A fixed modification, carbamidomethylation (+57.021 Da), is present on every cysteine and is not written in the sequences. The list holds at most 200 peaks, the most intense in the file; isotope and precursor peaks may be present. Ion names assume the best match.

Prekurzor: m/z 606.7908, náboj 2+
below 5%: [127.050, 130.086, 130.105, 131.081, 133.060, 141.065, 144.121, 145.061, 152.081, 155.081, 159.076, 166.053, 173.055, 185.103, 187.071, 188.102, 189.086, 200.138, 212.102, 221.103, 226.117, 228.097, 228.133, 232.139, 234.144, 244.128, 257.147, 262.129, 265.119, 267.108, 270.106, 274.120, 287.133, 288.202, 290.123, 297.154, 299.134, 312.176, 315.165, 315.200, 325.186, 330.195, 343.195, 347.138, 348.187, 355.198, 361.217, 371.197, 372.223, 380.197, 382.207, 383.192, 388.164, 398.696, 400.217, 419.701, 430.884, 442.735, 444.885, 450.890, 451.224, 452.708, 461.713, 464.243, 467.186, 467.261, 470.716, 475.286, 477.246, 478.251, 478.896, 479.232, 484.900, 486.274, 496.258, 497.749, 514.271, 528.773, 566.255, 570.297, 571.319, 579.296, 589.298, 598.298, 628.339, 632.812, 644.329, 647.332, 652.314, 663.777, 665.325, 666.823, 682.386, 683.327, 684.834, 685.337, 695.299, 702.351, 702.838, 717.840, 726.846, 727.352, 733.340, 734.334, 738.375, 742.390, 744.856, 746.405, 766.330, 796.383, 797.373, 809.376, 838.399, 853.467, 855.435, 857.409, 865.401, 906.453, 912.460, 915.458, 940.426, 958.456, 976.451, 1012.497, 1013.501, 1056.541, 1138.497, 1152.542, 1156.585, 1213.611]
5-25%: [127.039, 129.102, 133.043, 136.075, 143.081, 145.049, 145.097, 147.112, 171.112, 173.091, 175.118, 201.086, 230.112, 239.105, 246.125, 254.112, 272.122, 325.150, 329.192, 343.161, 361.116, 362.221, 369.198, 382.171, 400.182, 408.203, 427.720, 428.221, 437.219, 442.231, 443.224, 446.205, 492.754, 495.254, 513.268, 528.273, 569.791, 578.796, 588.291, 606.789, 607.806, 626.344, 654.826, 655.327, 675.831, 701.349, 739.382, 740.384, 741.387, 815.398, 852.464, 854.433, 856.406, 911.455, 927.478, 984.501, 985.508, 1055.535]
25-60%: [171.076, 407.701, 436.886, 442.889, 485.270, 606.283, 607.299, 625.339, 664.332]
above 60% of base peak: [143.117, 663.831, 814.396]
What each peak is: 175.118 (y1); 232.139 (y2); 329.192 (y3); 625.339 (y6); 739.382 (y7); 852.464 (y8); 1012.497 (y9); 201.086 (b2); 361.116 (b3); 173.091 (a2); 606.789 (p++); 133.043 (immonium C(cam)); 330.195 (y3 iso1); 626.344 (y6 iso1); 740.384 (y7 iso1); 853.467 (y8 iso1); 1013.501 (y9 iso1)
Best hit: AECLNPAQPGR (90%)
Chemical formula: C49H81N17O17S; Calculated mass: 1211.5717 Da; Share of listed intensity explained: 11%; Cleavages seen: 7 of 10; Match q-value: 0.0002; From protein: Nidogen-1 (Nid1, P10493); Protein positions: 1131-1141; Order taken from the database: A1-E2, P6-Q8

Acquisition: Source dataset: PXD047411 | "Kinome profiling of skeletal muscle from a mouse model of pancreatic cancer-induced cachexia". The sample under study is from Mus musculus. Experimental condition: strain: C57BL/6J; material: quadriceps muscle; extract: multiplexed kinase inhibitor bead enrichment. The protein sample was treated with trypsin for digestion. The peptide ions were fragmented by HCD; the mass spectrometer was Q Exactive HF.